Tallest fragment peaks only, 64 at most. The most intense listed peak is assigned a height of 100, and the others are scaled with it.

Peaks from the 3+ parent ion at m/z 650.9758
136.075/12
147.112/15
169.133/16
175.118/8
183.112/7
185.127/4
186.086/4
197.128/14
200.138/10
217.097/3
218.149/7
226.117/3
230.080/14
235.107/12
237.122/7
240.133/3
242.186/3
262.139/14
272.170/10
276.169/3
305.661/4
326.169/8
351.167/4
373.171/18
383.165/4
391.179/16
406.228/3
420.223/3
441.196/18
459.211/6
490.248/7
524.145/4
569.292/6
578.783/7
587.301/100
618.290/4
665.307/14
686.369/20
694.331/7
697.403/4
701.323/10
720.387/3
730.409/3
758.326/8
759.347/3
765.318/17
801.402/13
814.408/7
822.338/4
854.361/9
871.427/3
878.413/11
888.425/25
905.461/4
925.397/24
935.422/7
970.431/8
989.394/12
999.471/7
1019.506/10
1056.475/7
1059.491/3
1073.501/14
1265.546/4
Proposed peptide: LKDTC[Carbamidomethyl]M[Oxidation]IGQSDVPVEDK
Est. probability: 99%
Could also be: none
Modified residues: carbamidomethylation on C5 and oxidation on M6
Matched intensity: 63%
Bonds covered: 13 of 16
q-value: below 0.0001
Source protein: 1-phosphatidylinositol 4,5-bisphosphate phosphodiesterase (MEDL_34141, A0A8S3SHQ6)
Precursor neutral mass: 1949.906 Da
Marked peaks:
136.075/12 (none)
147.112/15 (y1)
169.133/16 (int(VP-CO))
175.118/8 (none)
183.112/7 (none)
185.127/4 (none)
186.086/4 (int(GQ))
197.128/14 (int(VP))
200.138/10 (none)
217.097/3 (none)
218.149/7 (none)
226.117/3 (none)
230.080/14 (none)
235.107/12 (none)
237.122/7 (none)
240.133/3 (none)
242.186/3 (b2)
262.139/14 (y2)
272.170/10 (none)
276.169/3 (none)
305.661/4 (none)
326.169/8 (int(PVE))
351.167/4 (none)
373.171/18 (y3-H2O)
383.165/4 (b6(2+))
391.179/16 (y3)
406.228/3 (none)
420.223/3 (none)
441.196/18 (int(PVED))
459.211/6 (b8-H2O(2+))
490.248/7 (y4)
524.145/4 (int(DTC[Carbamidomethyl]M[Oxidation]))
569.292/6 (y5-H2O)
578.783/7 (none)
587.301/100 (y5)
618.290/4 (b5)
665.307/14 (none)
686.369/20 (y6)
694.331/7 (none)
697.403/4 (none)
701.323/10 (b6-CH4SO)
720.387/3 (none)
730.409/3 (none)
758.326/8 (none)
759.347/3 (none)
765.318/17 (b6)
801.402/13 (y7)
814.408/7 (b7-CH4SO)
822.338/4 (none)
854.361/9 (none)
871.427/3 (b8-CH4SO)
878.413/11 (b7)
888.425/25 (y8)
905.461/4 (none)
925.397/24 (none)
935.422/7 (b8)
970.431/8 (none)
989.394/12 (none)
999.471/7 (y9-NH3)
1019.506/10 (none)
1056.475/7 (y10-NH3)
1059.491/3 (none)
1073.501/14 (y10)
1265.546/4 (b11)

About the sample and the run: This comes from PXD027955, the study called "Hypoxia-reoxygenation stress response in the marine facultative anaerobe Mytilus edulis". The sample under study is from Mytilus edulis. Recorded for this sample: material: digestive gland mitochondria; extract: phosphoprotein enrichment; treatment: normoxic control. Proteolysis: trypsin. The instrument used was Q Exactive.